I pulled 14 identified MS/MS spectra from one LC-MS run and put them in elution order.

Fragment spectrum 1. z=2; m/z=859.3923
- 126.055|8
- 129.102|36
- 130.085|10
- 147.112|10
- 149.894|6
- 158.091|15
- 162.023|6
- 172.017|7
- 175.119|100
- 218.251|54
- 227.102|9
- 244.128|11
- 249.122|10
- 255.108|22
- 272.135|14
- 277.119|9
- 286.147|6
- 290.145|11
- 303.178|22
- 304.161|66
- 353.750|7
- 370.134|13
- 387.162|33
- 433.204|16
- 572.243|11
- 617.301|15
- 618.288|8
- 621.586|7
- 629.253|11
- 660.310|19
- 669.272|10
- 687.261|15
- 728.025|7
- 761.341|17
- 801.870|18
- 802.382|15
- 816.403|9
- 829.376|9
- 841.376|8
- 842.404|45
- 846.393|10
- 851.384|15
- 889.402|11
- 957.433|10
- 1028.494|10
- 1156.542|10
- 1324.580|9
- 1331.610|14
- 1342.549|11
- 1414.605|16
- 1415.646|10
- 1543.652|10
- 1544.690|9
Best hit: DRDSQNLQAQEEER
Reliability: confident
Close rivals: none in contention
Mods: none
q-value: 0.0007
Protein: Smad nuclear-interacting protein 1 (Snip1, Q8BIZ6)
Position in protein: 156-169
Marked peaks:
y(1): 175.119
y(2): 304.161
b(3): 387.162
b(2)-17: 255.108
y(13)^2+: 801.870
y(6): 761.341
y(3): 433.204
b(12): 1414.605
y(1)-17: 158.091
y(11): 1331.610
b(2): 272.135
b(3)-17: 370.134
y(7): 889.402
b(9): 1028.494
b(10): 1156.542
b(8): 957.433
b(13): 1543.652
b(7): 829.376
y(2)-18: 286.147

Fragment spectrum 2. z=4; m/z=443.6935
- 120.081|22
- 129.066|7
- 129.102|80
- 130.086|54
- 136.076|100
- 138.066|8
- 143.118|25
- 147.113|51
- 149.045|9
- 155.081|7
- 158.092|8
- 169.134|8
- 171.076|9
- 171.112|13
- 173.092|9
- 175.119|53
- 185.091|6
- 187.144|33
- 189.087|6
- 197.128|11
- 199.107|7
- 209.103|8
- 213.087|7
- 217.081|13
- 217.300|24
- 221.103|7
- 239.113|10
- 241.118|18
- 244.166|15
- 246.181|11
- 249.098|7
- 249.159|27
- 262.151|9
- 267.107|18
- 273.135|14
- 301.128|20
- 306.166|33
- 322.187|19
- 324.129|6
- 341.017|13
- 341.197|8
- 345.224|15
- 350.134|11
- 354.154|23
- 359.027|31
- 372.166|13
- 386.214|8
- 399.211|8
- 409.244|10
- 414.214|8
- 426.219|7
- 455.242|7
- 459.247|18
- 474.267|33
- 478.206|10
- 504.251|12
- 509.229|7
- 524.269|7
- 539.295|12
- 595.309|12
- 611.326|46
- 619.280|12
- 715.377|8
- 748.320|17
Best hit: HYAHTDC[+58.0055]PGHADYVK
Reliability: fairly confident
Close rivals: none in contention
Protein: Elongation factor Tu, mitochondrial (Tufm, Q8BFR5)
Position in protein: 121-135
Marked peaks:
immonium Y: 136.076
y(1)-18: 129.102
y(1)-17: 130.086
y(1): 147.113
b(3)-18: 354.154
b(2): 301.128
a(2): 273.135
b(3): 372.166
y(5): 595.309
y(2): 246.181
internal-ADY: 350.134
y(3): 409.244
internal-PGHAD: 478.206
y(4): 524.269
b(4): 509.229
internal-HAD: 324.129

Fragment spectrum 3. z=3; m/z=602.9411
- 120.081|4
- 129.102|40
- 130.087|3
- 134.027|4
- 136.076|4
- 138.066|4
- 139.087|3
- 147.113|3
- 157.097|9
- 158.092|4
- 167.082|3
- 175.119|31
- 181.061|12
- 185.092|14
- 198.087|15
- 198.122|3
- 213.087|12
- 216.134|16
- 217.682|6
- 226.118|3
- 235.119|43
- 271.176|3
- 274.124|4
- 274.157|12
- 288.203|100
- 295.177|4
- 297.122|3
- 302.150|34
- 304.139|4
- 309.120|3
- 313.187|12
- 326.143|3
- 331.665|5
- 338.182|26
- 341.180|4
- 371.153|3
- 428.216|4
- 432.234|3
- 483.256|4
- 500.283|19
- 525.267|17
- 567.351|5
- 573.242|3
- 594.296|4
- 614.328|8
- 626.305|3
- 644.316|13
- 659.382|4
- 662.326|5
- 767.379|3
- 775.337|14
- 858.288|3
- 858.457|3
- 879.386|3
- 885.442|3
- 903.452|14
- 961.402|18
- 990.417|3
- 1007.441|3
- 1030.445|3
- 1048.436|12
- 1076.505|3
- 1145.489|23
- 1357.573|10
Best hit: HPSKPDPSGEC[+58.0055]NPDLR
Reliability: fairly confident
Close rivals: none in contention
Protein: Histone-binding protein RBBP4 (Rbbp4, Q60972)
Position in protein: 157-172
Marked peaks:
y(2): 288.203
b(2): 235.119
y(1): 175.119
y(10): 1145.489
y(4): 500.283
y(8): 961.402
internal-PSKPD: 525.267
internal-SK: 216.134
y(6): 775.337
internal-PS: 185.092
b(6)-18: 644.316
y(9): 1048.436
internal-PSK: 313.187
internal-PD: 213.087
b(5)^2+: 274.157
y(12): 1357.573
internal-PS-28: 157.097
y(5): 614.328
b(6): 662.326
b(6)^2+: 331.665
y(1)-17: 158.092
internal-SKPD: 428.216
b(3)-18: 304.139
internal-KPD: 341.180
y(4)-17: 483.256
internal-PSK-18: 295.177
y(10)^2+: 573.242
internal-PSGE: 371.153
internal-SK-18: 198.122
b(4)-18: 432.234
y(2)-17: 271.176
internal-PS-18: 167.082

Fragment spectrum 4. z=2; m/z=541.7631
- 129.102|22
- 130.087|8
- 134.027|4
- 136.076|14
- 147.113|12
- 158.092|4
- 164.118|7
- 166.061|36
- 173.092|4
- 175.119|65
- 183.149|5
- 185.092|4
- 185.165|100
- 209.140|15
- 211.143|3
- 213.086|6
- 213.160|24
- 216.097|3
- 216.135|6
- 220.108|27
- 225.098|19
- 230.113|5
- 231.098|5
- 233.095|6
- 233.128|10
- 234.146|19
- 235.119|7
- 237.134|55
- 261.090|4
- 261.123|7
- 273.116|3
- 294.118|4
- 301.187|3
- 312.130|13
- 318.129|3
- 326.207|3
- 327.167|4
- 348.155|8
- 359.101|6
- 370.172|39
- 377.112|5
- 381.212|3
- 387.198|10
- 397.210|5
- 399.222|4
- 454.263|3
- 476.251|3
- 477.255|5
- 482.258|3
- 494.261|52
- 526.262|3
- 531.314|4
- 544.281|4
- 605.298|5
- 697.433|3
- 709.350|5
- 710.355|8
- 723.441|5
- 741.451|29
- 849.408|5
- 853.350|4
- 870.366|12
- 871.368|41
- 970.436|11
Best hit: IVC[+58.0055]SQPYSK
Reliability: fairly confident
Close rivals: none in contention
Protein: DNA repair protein XRCC1 (Xrcc1, Q60596)
Position in protein: 132-140
Marked peaks:
a(2): 185.165
y(4): 494.261
b(2): 213.160
y(1)-18: 129.102
y(2): 234.146
immonium Y: 136.076
y(7): 870.366
y(1): 147.113
internal-PYS: 348.155
y(1)-17: 130.087
internal-C[+58.0055]SQ-18: 359.101
y(2)-18: 216.135
y(5)-17: 605.298
y(6): 709.350
internal-C[+58.0055]SQ: 377.112
y(3): 397.210
y(4)-18: 476.251

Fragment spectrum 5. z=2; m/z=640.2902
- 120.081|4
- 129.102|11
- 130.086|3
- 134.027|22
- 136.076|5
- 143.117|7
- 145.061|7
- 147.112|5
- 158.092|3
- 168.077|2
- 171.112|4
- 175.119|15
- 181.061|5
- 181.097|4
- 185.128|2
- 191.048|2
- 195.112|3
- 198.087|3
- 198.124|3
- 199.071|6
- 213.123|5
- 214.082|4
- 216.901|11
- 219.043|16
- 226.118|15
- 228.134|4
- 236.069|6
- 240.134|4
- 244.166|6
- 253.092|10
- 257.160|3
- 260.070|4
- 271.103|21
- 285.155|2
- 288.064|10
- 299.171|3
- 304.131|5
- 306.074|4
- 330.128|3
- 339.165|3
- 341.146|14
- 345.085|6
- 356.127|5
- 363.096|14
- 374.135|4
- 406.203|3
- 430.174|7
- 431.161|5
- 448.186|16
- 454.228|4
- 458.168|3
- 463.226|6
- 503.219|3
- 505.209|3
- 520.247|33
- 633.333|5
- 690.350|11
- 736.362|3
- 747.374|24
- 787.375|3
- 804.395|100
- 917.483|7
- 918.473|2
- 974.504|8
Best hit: GSC[+58.0055]GIGGGIGGGSSR
Reliability: fairly confident
Close rivals: none in contention
Marked peaks:
y(10): 804.395
y(6): 520.247
y(9): 747.374
internal-C[+58.0055]G: 219.043
y(1): 175.119
b(4): 363.096
y(8): 690.350
b(3)-18: 288.064
y(12): 974.504
y(11): 917.483
internal-GI-28: 143.117
b(2): 145.061
b(4)-18: 345.085
y(5): 463.226
y(7): 633.333
b(3): 306.074
internal-GI: 171.112
internal-GIG: 228.134
y(10)-17: 787.375
y(6)-17: 503.219
y(1)-17: 158.092
b(5)-18: 458.168
y(4): 406.203
internal-GIGG: 285.155
internal-C[+58.0055]G-28: 191.048

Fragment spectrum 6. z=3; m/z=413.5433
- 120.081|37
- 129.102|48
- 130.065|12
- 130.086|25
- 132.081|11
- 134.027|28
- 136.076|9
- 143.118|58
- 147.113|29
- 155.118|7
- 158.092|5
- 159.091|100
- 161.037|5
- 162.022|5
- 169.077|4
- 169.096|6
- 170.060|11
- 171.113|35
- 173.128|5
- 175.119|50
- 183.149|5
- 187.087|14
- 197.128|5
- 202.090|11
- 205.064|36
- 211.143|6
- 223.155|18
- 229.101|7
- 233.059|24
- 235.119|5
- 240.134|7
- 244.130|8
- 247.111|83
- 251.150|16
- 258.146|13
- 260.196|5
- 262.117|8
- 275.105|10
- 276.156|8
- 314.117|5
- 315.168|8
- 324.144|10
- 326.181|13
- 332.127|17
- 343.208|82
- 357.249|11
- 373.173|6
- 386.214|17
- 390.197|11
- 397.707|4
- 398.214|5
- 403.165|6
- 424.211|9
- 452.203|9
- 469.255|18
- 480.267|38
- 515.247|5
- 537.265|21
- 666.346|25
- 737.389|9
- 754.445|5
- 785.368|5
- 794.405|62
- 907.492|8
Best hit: VAC[+58.0055]IGAWHPAR
Reliability: fairly confident
Close rivals: none in contention
Marked peaks:
immonium W: 159.091
internal-C[+58.0055]I-28: 247.111
y(3): 343.208
y(7): 794.405
a(2): 143.118
y(1): 175.119
y(4): 480.267
internal-AC[+58.0055]-28: 205.064
b(2): 171.113
y(5): 666.346
internal-AC[+58.0055]: 233.059
b(3): 332.127
y(3)-17: 326.181
internal-C[+58.0055]I: 275.105
internal-WH: 324.144
internal-GAWH: 452.203
y(6): 737.389
y(8): 907.492
internal-PA: 169.096
internal-AC[+58.0055]IG: 403.165
y(1)-17: 158.092
internal-HP: 235.119
b(3)-18: 314.117
y(7)^2+: 397.707

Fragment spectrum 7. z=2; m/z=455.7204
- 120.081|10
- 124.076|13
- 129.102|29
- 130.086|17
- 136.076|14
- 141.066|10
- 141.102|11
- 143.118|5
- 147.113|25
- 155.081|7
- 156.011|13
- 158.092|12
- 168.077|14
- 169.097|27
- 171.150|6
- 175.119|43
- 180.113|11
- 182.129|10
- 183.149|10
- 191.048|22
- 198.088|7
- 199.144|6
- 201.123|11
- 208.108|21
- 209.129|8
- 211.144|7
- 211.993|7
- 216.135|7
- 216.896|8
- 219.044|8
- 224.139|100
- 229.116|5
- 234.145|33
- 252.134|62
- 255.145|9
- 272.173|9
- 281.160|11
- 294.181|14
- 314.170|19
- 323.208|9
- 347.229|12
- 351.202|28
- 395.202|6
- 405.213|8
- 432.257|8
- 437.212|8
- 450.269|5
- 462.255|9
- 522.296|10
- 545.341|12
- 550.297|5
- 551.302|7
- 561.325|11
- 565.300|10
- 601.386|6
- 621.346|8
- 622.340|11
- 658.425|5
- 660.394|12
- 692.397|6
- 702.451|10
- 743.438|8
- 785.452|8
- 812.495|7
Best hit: GC[+58.0055]AVVEFK
Reliability: fairly confident
Close rivals: none in contention
Protein: Heterogeneous nuclear ribonucleoprotein M (Hnrnpm, Q9D0E1)
Position in protein: 112-119
Marked peaks:
y(1)-18: 129.102
y(1): 147.113
a(2): 191.048
y(1)-17: 130.086
y(2): 294.181
immonium F: 120.081
y(4): 522.296
y(3)-18: 405.213
b(2): 219.044
y(6): 692.397

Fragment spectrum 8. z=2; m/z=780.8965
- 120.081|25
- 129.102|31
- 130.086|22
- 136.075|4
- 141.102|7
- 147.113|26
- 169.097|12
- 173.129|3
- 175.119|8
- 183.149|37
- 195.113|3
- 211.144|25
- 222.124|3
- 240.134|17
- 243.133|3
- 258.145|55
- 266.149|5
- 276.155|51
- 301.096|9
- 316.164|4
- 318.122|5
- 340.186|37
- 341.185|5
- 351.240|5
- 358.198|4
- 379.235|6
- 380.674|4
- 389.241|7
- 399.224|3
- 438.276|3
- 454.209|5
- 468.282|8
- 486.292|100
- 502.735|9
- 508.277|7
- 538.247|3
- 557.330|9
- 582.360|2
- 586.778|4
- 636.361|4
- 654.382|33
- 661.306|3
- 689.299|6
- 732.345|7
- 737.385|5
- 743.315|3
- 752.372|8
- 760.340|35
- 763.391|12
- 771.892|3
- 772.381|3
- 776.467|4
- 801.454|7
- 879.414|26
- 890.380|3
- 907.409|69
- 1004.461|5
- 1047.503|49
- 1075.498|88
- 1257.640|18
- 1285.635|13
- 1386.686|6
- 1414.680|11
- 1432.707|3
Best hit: C[+58.0055]RVNSAAFPAPIEK
Reliability: fairly confident
Close rivals: none in contention
Marked peaks:
y(4): 486.292
b(10): 1075.498
b(8): 907.409
y(2)-18: 258.145
y(2): 276.155
a(10): 1047.503
internal-PIE: 340.186
internal-PI-28: 183.149
b(7): 760.340
y(6): 654.382
y(1)-18: 129.102
y(1): 147.113
a(8): 879.414
immonium F: 120.081
internal-PI: 211.144
y(1)-17: 130.086
a(12): 1257.640
b(12): 1285.635
internal-PA: 169.097
b(13): 1414.680
b(9)^2+: 502.735
b(2)-17: 301.096
y(5): 557.330
y(4)-18: 468.282
a(7): 732.345
internal-PAPIE: 508.277
y(7): 801.454
y(3): 389.241
internal-PA-28: 141.102
internal-PAPI: 379.235
b(6): 689.299
a(13): 1386.686
internal-PAP: 266.149
b(2): 318.122
b(8)^2+: 454.209
b(9): 1004.461
internal-AFP: 316.164
b(11)^2+: 586.778
b(7)^2+: 380.674
p-17^2+: 772.381
p-18^2+: 771.892
b(7)-17: 743.315
internal-IE: 243.133
a(6): 661.306
b(8)-17: 890.380

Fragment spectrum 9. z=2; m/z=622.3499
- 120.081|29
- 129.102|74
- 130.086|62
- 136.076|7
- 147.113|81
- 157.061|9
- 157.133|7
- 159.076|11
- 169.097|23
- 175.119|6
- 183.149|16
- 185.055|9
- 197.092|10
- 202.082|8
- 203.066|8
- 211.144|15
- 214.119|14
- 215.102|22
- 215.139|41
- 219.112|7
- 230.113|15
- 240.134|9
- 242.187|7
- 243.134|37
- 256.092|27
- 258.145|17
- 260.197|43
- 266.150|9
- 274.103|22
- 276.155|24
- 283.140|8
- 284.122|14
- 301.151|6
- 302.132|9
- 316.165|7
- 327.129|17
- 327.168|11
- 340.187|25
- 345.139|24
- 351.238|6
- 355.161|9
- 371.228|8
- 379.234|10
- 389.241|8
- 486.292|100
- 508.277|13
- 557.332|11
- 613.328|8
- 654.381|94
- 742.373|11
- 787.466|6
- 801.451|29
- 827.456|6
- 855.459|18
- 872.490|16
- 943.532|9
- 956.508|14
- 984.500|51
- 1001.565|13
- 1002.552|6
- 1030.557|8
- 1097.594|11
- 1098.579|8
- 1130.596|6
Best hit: LEVDRLEELK
Reliability: confident
Close rivals: none in contention
Mods: none
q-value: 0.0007
Protein: Protein regulator of cytokinesis 1 (Prc1, Q99K43)
Position in protein: 277-286
Marked peaks:
y(1): 147.113
y(1)-18: 129.102
y(1)-17: 130.086
b(8): 984.500
y(2): 260.197
a(2): 215.139
b(2): 243.134
b(7): 855.459
a(8): 956.508
y(8): 1001.565
b(9): 1097.594
y(3): 389.241
b(5): 613.328
y(3)-18: 371.228
y(2)-18: 242.187
a(7): 827.456
y(6): 787.466
y(9): 1130.596

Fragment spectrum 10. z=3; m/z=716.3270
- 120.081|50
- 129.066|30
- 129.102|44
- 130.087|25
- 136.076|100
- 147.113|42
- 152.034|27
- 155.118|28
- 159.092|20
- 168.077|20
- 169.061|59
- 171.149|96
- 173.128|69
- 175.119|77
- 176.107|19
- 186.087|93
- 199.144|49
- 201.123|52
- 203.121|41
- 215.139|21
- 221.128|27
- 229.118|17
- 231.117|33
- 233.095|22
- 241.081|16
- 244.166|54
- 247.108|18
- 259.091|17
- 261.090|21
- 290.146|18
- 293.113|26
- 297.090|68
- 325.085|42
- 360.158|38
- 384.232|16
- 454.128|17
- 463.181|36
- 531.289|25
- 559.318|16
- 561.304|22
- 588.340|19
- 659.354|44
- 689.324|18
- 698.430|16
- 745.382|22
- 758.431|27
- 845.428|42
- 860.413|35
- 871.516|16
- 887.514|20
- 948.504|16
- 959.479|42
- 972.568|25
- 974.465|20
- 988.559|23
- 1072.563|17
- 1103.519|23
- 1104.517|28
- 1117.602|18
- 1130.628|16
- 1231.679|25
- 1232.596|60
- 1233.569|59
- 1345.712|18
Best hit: GQYC[+58.0055]YELDETAVRPGYPK
Reliability: fairly confident
Close rivals: none in contention
Protein: Vitronectin (Vtn, P29788)
Position in protein: 176-193
Marked peaks:
immonium Y: 136.076
b(2): 186.087
b(2)-17: 169.061
y(2): 244.166
y(1)-18: 129.102
y(1): 147.113
y(1)-17: 130.087
y(9): 988.559
y(5): 561.304
y(8): 887.514
b(2)-18: 168.077
y(12): 1345.712
y(10): 1117.602
internal-C[+58.0055]YE: 454.128
Probable co-eluting peptide: VVEEEWQQIDR [z=2] - y(1) 175.119, b(2) 199.144, y(2) 290.146, y(4) 531.289, y(6) 845.428, y(7) 974.465, y(8) 1103.519

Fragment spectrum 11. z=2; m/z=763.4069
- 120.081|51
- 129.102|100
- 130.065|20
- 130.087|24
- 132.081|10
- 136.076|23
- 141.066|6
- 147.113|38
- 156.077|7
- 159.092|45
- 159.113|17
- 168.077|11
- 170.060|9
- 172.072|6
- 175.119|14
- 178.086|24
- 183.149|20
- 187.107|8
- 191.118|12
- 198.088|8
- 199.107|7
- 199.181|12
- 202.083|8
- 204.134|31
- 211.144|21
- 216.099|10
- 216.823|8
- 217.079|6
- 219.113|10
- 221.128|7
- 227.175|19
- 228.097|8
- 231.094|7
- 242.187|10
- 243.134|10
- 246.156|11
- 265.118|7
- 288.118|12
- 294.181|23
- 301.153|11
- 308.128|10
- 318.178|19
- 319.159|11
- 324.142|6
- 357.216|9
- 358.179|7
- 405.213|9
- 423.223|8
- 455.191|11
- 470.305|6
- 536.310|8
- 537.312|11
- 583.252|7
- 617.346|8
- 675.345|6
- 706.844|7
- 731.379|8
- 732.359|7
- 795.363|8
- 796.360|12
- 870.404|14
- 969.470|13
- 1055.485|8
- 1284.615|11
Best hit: LKDSLVSSLQFC[+58.0055]K
Reliability: fairly confident
Close rivals: none in contention
Protein: Cleavage and polyadenylation specificity factor subunit 2 (Cpsf2, O35218)
Position in protein: 610-622
Marked peaks:
y(1)-18: 129.102
immonium F: 120.081
y(1): 147.113
y(1)-17: 130.087
y(7): 870.404
y(8): 969.470
y(3): 455.191
y(11): 1284.615
b(2): 242.187
y(2): 308.128
b(3): 357.216
b(10)^2+: 536.310
y(4): 583.252

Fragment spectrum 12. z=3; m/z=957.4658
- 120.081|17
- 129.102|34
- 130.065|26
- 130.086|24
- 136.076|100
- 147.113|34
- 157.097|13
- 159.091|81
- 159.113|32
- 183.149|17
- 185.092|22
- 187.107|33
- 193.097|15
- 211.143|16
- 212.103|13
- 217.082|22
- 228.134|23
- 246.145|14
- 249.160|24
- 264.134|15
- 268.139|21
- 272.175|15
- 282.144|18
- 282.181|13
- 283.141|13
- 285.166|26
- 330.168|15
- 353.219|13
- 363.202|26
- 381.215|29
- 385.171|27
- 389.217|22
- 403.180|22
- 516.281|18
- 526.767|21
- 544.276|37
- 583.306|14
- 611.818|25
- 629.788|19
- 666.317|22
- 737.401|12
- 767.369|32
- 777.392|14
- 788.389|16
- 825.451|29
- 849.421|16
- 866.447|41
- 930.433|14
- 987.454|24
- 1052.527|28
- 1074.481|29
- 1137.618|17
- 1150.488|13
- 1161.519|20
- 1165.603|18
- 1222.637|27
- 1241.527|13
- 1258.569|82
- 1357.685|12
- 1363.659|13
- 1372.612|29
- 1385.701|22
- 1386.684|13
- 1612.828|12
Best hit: QRPGQGLEWIGYINPSSGYTNYNQK
Reliability: confident
Close rivals: none in contention
Mods: none
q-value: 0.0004
Marked peaks:
immonium Y: 136.076
y(11): 1258.569
immonium W: 159.091
b(8): 866.447
y(1): 147.113
y(1)-18: 129.102
y(6): 767.369
y(9): 1074.481
y(12): 1372.612
b(9): 1052.527
b(11): 1222.637
b(2): 285.166
b(11)^2+: 611.818
y(1)-17: 130.086
y(8): 987.454
internal-IN: 228.134
internal-PS: 185.092
b(12): 1385.701
y(3): 389.217
y(5): 666.317
b(9)^2+: 526.767
b(2)-17: 268.139
y(10): 1161.519
y(11)^2+: 629.788
b(10): 1165.603
a(10): 1137.618
b(8)-17: 849.421
y(7): 930.433
b(10)^2+: 583.306
internal-PS-28: 157.097
internal-NP: 212.103
y(11)-17: 1241.527
internal-PGQ: 283.141
b(14): 1612.828
b(7): 737.401

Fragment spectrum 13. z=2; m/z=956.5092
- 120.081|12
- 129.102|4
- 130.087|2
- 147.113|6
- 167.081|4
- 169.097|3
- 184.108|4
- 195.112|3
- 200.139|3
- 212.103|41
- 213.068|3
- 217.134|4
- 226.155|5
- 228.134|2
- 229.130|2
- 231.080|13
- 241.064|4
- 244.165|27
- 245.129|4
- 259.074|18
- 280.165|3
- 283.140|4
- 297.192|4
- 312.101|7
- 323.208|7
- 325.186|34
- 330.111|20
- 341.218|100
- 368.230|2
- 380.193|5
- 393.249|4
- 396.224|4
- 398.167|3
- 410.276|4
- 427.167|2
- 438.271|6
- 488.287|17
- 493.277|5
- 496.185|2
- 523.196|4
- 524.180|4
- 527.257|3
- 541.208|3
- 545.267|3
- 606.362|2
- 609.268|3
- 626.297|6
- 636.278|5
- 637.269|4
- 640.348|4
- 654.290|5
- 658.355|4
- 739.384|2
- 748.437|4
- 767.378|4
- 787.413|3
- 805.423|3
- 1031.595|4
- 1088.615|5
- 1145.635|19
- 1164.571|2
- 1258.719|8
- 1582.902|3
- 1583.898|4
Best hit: C[+58.0055]PAPNLLGGPSVFIFPPK
Reliability: fairly confident
Close rivals: none in contention
Marked peaks:
y(3): 341.218
internal-PN: 212.103
internal-PNL: 325.186
y(2): 244.165
b(3): 330.111
y(11): 1145.635
b(2): 259.074
y(4): 488.287
a(2): 231.080
immonium F: 120.081
y(12): 1258.719
b(3)-18: 312.101
y(3)-18: 323.208
internal-PNLL: 438.271
a(6): 626.297
y(1): 147.113
internal-PAPNL: 493.277
y(10): 1088.615
b(6): 654.290
y(2)-18: 226.155
internal-PAPN: 380.193
b(6)-18: 636.278
y(6): 748.437
internal-APN: 283.140
y(9): 1031.595
b(2)-18: 241.064
internal-PN-28: 184.108
b(5)-18: 523.196
b(5)-17: 524.180
internal-FP-28: 217.134
y(15) isotope: 1583.898
internal-APNL: 396.224
b(6)-17: 637.269
internal-FP: 245.129
y(1)-18: 129.102
b(7): 767.378
b(5): 541.208
internal-PP: 195.112
internal-PA: 169.097
y(15): 1582.902
internal-NL-28: 200.139
internal-PAPNLL: 606.362
internal-NL: 228.134
y(1)-17: 130.087
b(12): 1164.571
b(4): 427.167
a(7): 739.384

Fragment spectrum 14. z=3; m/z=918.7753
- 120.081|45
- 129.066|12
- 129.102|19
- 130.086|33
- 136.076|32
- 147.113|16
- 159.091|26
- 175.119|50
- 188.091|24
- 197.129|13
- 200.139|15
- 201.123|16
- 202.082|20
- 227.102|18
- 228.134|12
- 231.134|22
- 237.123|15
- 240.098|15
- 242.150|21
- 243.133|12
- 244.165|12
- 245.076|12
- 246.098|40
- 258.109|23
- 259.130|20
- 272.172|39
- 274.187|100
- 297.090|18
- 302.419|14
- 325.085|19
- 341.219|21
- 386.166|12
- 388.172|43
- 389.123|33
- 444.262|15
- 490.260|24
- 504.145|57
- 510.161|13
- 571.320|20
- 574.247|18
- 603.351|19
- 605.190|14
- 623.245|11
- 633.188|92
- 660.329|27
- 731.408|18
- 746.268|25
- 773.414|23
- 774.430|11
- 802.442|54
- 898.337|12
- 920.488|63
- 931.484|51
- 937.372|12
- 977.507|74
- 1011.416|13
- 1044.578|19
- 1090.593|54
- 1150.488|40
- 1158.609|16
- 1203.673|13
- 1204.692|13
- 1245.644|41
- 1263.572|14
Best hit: YC[+58.0055]GQLQM[+15.9949]IQEQISNLEAQITDVR
Reliability: fairly confident
Close rivals: none in contention
Protein: Keratin, type I cytoskeletal 9 (KRT9, P35527)
Position in protein: 405-427
Marked peaks:
y(2): 274.187
y(16)-17^2+: 920.488
y(7): 802.442
y(8): 931.484
y(1): 175.119
y(11): 1245.644
immonium Y: 136.076
y(4): 490.260
b(2): 325.085
y(9): 1044.578
y(5): 603.351
y(6): 731.408
a(2): 297.090
y(10): 1158.609
y(4)-17^2+: 237.123
b(4): 510.161
b(8): 1011.416
b(7): 898.337
internal-QEQ: 386.166
b(5): 623.245

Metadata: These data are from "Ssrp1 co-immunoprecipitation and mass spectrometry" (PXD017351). Biological source: Mus musculus. The study asks how the histone H2A/H2B chaperone FACT silences endogenous retroviruses in mouse embryonic stem cells. To find Ssrp1 interaction partners, HA-tagged Ssrp1 was immunoprecipitated from mouse embryonic stem cells and compared with cells expressing the HA tag alone. Experimental condition: strain: E14 embryonic stem cells; material: cells; treatment: bait: 3HA-Ssrp1; extract: anti-HA immunoprecipitation. Digestion was done with trypsin. Fragmentation: HCD; instrument: Q Exactive.